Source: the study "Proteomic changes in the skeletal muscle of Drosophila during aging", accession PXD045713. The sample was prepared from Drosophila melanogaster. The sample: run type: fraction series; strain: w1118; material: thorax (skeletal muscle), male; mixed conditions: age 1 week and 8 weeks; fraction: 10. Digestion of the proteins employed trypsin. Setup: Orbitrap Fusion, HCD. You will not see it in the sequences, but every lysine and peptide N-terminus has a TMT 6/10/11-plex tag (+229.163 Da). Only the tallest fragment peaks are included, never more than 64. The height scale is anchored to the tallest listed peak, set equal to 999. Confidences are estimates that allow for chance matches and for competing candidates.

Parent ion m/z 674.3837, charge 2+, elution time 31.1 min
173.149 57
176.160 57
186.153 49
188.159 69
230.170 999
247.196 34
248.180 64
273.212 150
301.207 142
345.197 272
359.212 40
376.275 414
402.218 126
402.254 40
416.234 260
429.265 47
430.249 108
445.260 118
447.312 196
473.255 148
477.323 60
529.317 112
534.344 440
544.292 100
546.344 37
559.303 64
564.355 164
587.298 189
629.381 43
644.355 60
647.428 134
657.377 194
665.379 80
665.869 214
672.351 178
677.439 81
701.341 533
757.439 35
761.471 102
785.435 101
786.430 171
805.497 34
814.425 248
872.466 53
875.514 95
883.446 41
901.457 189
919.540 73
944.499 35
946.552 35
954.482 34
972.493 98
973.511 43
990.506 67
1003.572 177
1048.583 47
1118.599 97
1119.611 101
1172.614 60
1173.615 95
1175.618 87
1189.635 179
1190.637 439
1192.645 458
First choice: DGANNISAK
Probability correct: 99%
Mods: only the fixed ones
Chemical formula: C51[13C]8H100N14[15N]2O19
Calculated monoisotopic mass: 1346.7560 Da
Error: -2.3 ppm
Matched intensity: 56%
Backbone bonds with an ion: 8 of 8
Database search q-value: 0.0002
Organism: Drosophila melanogaster
Neutral mass: 1346.753 Da
Stretches of unproven order: none
Ions assigned: 230.17 intact tag, 345.20 b1, 376.28 y1, 402.22 b2, 445.26 a3, 447.31 y2, 473.26 b3, 534.34 y3, 559.30 a4, 587.30 b4, 647.43 y4, 665.38 precursor-18^2, 665.87 precursor-17^2, 701.34 b5, 761.47 y5, 786.43 a6, 814.43 b6, 875.51 y6, 883.45 b7-18, 901.46 b7, 944.50 a8, 946.55 y7, 954.48 b8-18, 972.49 b8, 1003.57 y8
Probable co-eluting peptide: AENQISTK, charge 2, m/z 674.89; its peaks: 430.25 b2, 477.32 y2, 544.29 b3, 564.36 y3, 672.35 b4, 677.44 y4, 785.44 b5, 805.50 y5, 872.47 b6, 919.54 y6, 973.51 b7, 1048.58 y7